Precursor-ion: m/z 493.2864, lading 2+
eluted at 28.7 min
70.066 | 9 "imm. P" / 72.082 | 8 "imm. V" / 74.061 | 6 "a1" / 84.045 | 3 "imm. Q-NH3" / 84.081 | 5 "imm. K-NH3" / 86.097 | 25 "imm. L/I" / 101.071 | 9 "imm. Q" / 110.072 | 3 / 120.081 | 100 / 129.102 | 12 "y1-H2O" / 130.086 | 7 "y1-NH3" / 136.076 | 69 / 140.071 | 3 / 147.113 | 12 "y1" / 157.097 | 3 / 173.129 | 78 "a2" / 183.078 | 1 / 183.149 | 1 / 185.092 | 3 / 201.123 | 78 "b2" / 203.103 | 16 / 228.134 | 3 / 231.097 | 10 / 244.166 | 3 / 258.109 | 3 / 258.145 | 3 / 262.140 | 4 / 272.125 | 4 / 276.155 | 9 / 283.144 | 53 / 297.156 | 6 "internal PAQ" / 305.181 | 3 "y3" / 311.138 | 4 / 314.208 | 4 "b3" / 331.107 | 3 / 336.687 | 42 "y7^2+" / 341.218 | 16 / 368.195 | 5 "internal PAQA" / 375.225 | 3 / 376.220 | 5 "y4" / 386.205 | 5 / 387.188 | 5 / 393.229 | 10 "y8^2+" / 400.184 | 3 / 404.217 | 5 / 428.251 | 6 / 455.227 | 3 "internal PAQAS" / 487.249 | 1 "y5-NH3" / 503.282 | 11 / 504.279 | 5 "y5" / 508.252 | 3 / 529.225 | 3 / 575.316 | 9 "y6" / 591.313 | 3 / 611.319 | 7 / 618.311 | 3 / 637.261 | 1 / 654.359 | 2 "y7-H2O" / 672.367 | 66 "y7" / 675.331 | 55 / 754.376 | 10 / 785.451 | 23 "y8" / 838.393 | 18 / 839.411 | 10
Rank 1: TVLPAQASAK
Certainty: 0.99
Modified residues: none | Formula: C43H76N12O14 | Precursor mass error: -2.2 ppm | Cleavages seen: 7 of 9 | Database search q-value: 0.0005 | Order not fixed by the main ion series: T1-V2, S8-A9
Further peaks fit a co-eluting peptide: FYGDVQEK [z=2] - y2 276.16, b2 311.14, y3 404.22, y4 503.28, y5 618.31, y6 675.33, y7 838.39

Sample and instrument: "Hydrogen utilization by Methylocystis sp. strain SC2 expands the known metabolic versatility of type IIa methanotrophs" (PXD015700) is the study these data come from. Sample species: Methylocystis hydrogenophila. The study tests whether the type IIa methanotroph Methylocystis sp. strain SC2 can use hydrogen together with methane to raise biomass and protein yield. Cultures were grown at different CH4/O2 ratios with or without added H2, and their proteomes were compared by label-free proteomics. Conditions of this sample: strain: SC2; material: cells. Protease: trypsin. The instrument was Q Exactive.